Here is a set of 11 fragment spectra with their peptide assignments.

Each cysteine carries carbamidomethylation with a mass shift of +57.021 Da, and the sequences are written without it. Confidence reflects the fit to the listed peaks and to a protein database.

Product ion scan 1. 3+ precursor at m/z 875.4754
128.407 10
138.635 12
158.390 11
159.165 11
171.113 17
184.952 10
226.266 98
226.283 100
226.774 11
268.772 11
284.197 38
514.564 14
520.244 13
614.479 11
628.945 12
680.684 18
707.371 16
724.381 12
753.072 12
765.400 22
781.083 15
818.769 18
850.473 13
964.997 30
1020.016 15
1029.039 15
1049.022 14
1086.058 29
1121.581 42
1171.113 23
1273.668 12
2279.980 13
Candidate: AVIVANKDDGSSVRPYGHATVVGLAK - 0.90
PTMs: none; Molecular formula: C115H190N34O36; Intensity explained: 35%; Backbone bonds with an ion: 7 of 25; Protein match: 60S ribosomal protein L27 (CHLRE_17g701650v5, A8IQC1)
Peaks accounted for: b2+ 171.113 | b3+ 284.197 | y23+++ 781.083 | y24+++ 818.769 | y19++ 964.997 | b20++ 1020.016 | y20++ 1029.039 | y21++ 1086.058 | y22++ 1121.581 | y23++ 1171.113

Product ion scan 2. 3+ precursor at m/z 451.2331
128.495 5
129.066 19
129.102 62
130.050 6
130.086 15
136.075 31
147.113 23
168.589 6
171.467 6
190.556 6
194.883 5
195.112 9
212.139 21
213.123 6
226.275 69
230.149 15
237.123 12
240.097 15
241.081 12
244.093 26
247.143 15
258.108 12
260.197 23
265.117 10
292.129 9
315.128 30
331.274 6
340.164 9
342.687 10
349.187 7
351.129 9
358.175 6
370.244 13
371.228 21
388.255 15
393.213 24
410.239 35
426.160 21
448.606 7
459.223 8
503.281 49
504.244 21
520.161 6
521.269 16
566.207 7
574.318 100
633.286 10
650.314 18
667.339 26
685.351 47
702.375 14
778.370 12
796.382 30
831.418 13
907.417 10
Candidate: KTYQEQADQLK - 0.99
PTMs: none; Molecular formula: C58H94N16O21; Intensity explained: 67%; Backbone bonds with an ion: 9 of 10; Protein match: Chloroplast vesicle-inducing protein in plastids 1 (CHLRE_13g583550v5, Q66YD0)
Peaks accounted for: y1-H2O+ 129.102 | y1-NH3+ 130.086 | imm. Y 136.075 | y1+ 147.113 | b2-H2O+ 212.139 | b2-NH3+ 213.123 | b2+ 230.149 | int TY-CO 237.123 | int QE-H2O 240.097 | int DQ 244.093 | int QE 258.108 | y2+ 260.197 | int TY 265.117 | int YQ 292.129 | int QAD 315.128 | y6-H2O++ 342.687 | y3-H2O+ 370.244 | y3-NH3+ 371.228 | y3+ 388.255 | b3+ 393.213 | y4+ 503.281 | b4-NH3+ 504.244 | b4+ 521.269 | y5+ 574.318 | b5-NH3+ 633.286 | b5+ 650.314 | y6-NH3+ 685.351 | y6+ 702.375 | b6+ 778.370 | y7+ 831.418

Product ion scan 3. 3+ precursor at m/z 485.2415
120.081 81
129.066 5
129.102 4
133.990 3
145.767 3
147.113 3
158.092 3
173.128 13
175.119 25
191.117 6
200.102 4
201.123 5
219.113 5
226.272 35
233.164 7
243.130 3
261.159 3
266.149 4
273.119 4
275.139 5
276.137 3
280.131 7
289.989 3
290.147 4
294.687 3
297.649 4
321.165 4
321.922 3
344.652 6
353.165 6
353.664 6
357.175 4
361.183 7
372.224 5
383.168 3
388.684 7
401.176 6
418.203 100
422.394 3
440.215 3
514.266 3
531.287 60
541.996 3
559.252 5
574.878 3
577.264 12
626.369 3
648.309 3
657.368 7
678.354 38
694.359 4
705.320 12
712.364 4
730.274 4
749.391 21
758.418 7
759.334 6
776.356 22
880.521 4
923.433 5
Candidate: M[Oxidation]KETAQAFLGADR - 0.99
PTMs: oxidation on M1; Molecular formula: C61H100N18O21S; Intensity explained: 76%; Backbone bonds with an ion: 9 of 12; Protein match: Uncharacterized protein (CHLRE_08g372100v5, A8JEU4)
Peaks accounted for: imm. F 120.081 | int GA 129.066 | y1-NH3+ 158.092 | y1+ 175.119 | int AF-CO 191.117 | int AQ 200.102 | int AF 219.113 | int FL-CO 233.164 | int FL 261.159 | y5++ 266.149 | y2-NH3+ 273.119 | b2+ 276.137 | b5-H2O++ 280.131 | y2+ 290.147 | b6-NH3++ 344.652 | b6++ 353.165 | int LGAD 357.175 | y3+ 361.183 | b7++ 388.684 | y4-NH3+ 401.176 | y4+ 418.203 | y5-NH3+ 514.266 | y5+ 531.287 | b5-H2O+ 559.252 | b5+ 577.264 | y6+ 678.354 | b6+ 705.320 | b7-CH4SO+ 712.364 | y7+ 749.391 | b7-NH3+ 759.334 | b7+ 776.356 | b8+ 923.433

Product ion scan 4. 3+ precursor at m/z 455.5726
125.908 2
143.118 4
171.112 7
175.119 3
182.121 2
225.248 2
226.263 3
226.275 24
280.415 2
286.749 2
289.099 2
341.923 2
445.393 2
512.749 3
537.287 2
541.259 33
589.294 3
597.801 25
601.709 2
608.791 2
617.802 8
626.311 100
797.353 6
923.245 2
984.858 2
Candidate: LGGIHGSGERPER - 0.90
PTMs: none; Molecular formula: C56H93N21O19; Intensity explained: 62%; Backbone bonds with an ion: 4 of 12; Protein match: RING-type E3 ubiquitin transferase (CHLRE_02g085701v5, A0A2K3E0X6)
Peaks accounted for: a2+ 143.118 | b2+ 171.112 | y1+ 175.119 | y9++ 512.749 | y11-NH3++ 589.294 | y11++ 597.801 | y12-NH3++ 617.802 | y12++ 626.311

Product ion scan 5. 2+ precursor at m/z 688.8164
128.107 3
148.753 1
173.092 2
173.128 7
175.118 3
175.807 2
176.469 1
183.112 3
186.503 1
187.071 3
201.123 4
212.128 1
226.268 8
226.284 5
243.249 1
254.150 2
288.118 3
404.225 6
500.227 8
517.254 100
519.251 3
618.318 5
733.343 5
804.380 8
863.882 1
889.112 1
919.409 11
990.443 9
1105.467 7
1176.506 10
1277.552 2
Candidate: VTADADADVDAGTR - 0.99
PTMs: none; Molecular formula: C54H89N17O25; Intensity explained: 39%; Backbone bonds with an ion: 11 of 13; Protein match: Pescadillo homolog (CHLRE_16g683793v5, A0A2K3CU29)
Peaks accounted for: a2+ 173.128 | y1+ 175.118 | b2-H2O+ 183.112 | b2+ 201.123 | b3-H2O+ 254.150 | int TAD 288.118 | y4+ 404.225 | y5+ 519.251 | y6+ 618.318 | y7+ 733.343 | y8+ 804.380 | y9+ 919.409 | y10+ 990.443 | y11+ 1105.467 | y12+ 1176.506 | y13+ 1277.552

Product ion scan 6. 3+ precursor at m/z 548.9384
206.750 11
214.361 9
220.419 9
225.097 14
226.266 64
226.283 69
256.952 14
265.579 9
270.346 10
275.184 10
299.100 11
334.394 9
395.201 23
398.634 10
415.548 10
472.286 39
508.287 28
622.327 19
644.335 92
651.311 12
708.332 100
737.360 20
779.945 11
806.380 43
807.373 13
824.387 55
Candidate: SHGLINDSIGDM[Oxidation]LTR - 0.99
PTMs: oxidation on M12; Molecular formula: C67H113N21O25S; Intensity explained: 63%; Backbone bonds with an ion: 8 of 14; Protein match: Small ribosomal subunit protein uS8c (rps8, P59775)
Peaks accounted for: b2+ 225.097 | b4+ 395.201 | y4-CH4SO+ 472.286 | b5+ 508.287 | b6+ 622.327 | y6-CH4SO+ 644.335 | y5+ 651.311 | y6+ 708.332 | b7+ 737.360 | b8-H2O+ 806.380 | b8+ 824.387

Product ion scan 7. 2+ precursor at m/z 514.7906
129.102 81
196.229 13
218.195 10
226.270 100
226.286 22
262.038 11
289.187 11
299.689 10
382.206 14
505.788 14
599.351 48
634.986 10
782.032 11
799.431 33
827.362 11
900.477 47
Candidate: KTAEPAAAAAK - 0.90
PTMs: none; Molecular formula: C44H77N13O15; Intensity explained: 56%; Backbone bonds with an ion: 4 of 10; Protein match: Glucose-6-phosphate 1-epimerase (CHLRE_05g234651v5, A0A2K3DSM7)
Peaks accounted for: y1-H2O+ 129.102 | y3+ 289.187 | int PAAAA 382.206 | prec-H2O++ 505.788 | y7+ 599.351 | y9+ 799.431 | y10+ 900.477

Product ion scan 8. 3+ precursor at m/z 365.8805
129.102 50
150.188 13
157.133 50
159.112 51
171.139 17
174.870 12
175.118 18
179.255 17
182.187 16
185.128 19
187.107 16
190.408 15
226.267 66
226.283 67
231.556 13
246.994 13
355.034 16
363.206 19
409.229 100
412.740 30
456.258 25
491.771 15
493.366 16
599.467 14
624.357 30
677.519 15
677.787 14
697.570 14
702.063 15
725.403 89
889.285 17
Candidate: LASVTSKPHR - 0.99
PTMs: none; Molecular formula: C47H82N16O14; Intensity explained: 52%; Backbone bonds with an ion: 7 of 9; Protein match: 3-hydroxybutyryl-CoA dehydrogenase (CHLRE_12g534350v5, A0A2K3D509)
Peaks accounted for: a2+ 157.133 | int SV-CO 159.112 | y1+ 175.118 | b2+ 185.128 | int SV 187.107 | y6++ 363.206 | y3+ 409.229 | y7++ 412.740 | y8++ 456.258 | y9++ 491.771 | y5+ 624.357 | y6+ 725.403

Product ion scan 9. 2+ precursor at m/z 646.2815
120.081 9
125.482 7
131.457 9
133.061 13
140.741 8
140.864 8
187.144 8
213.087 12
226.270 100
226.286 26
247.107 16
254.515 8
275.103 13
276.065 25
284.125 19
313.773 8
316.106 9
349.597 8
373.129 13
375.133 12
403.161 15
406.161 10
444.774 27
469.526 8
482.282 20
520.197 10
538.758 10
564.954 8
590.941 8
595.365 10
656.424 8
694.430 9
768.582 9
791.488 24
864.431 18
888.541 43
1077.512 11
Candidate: DCVVQVAFGHC - 0.90
PTMs: only the fixed ones; Molecular formula: C54H82N16O17S2; Intensity explained: 13%; Backbone bonds with an ion: 5 of 10; Protein match: POPLD domain-containing protein (CHLRE_04g214690v5, A0A2K3DTS7)
Peaks accounted for: imm. F 120.081 | b2+ 276.065 | y2+ 316.106 | y3+ 373.129 | b3+ 375.133 | y4+ 520.197

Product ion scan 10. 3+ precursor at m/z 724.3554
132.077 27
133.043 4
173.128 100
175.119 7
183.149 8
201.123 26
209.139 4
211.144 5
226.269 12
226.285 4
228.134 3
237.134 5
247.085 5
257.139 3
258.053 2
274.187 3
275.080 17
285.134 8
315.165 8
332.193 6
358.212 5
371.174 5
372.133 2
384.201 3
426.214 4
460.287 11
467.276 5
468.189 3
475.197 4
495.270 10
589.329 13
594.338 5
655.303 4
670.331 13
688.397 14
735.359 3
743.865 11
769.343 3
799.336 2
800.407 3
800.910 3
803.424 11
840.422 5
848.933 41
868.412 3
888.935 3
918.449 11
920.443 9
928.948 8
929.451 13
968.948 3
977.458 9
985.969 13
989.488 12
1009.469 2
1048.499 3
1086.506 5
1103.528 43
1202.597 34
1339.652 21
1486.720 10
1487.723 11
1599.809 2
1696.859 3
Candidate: SLNCPIFHVNADDVESVVR - 0.99
PTMs: only the fixed ones; Molecular formula: C93H147N27O31S; Intensity explained: 87%; Backbone bonds with an ion: 16 of 18; Protein match: 2-oxoglutarate dehydrogenase, mitochondrial (CHLRE_12g537200v5, A0A2K3D581)
Peaks accounted for: imm. C(cam) 133.043 | a2+ 173.128 | y1+ 175.119 | int PI-CO 183.149 | b2+ 201.123 | int HV-CO 209.139 | int PI 211.144 | int LN 228.134 | int HV 237.134 | int NC-CO 247.085 | int FH-CO 257.139 | y2+ 274.187 | int NC 275.080 | int FH 285.134 | b3+ 315.165 | int PIF 358.212 | int CPI 371.174 | int NCP 372.133 | int FHV 384.201 | y4+ 460.287 | b4+ 475.197 | int PIFH 495.270 | y5+ 589.329 | int PIFHV 594.338 | y12++ 670.331 | y6+ 688.397 | y13-NH3++ 735.359 | y13++ 743.865 | y14++ 800.407 | y14++ 13C 800.910 | y7+ 803.424 | y15-NH3++ 840.422 | y15++ 848.933 | y8+ 918.449 | y16-NH3++ 920.443 | y16++ 928.948 | y16++ 13C 929.451 | y17-NH3++ 977.458 | y17++ 985.969 | y9+ 989.488 | y10-NH3+ 1086.506 | y10+ 1103.528 | y11+ 1202.597 | y12+ 1339.652 | y13+ 1486.720 | y13+ 13C 1487.723 | y14+ 1599.809 | y15+ 1696.859

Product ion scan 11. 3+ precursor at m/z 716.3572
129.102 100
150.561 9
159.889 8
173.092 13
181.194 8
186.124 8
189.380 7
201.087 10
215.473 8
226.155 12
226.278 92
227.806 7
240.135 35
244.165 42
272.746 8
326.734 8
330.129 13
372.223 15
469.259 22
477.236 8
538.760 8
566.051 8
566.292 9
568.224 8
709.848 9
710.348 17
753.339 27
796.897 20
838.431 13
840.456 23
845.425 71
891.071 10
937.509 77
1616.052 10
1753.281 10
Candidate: EAEKPPEEDGKPGSGPGLGAPK - 0.90
PTMs: none; Molecular formula: C92H147N25O34; Intensity explained: 60%; Backbone bonds with an ion: 8 of 21; Protein match: Eukaryotic translation initiation factor 3 subunit G (CHLRE_06g269450v5, A0A2K3DN75)
Peaks accounted for: y1-H2O+ 129.102 | a2+ 173.092 | int GK 186.124 | b2+ 201.087 | y2-H2O+ 226.155 | y2+ 244.165 | b3+ 330.129 | y4+ 372.223 | y11++ 469.259 | int PPEED 568.224 | prec-H2O+++ 710.348 | y17++ 796.897 | y10+ 840.456 | y18++ 845.425 | y11+ 937.509

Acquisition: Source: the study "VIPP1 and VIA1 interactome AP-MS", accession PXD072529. The study's record names Synechocystis sp. PCC 6803 and Chlamydomonas reinhardtii. Digitonin lysis, anti-VIPP1 (Protein A Dynabeads) or anti-FLAG M2 immunoprecipitation, SDS-PAGE, in-gel reduction, alkylation and trypsin digestion; nano-LC C18 with Orbitrap Exploris 480 FAIMS DDA or Orbitrap Astral DIA. Proteins were digested with trypsin. Note that fragmentation was by HCD.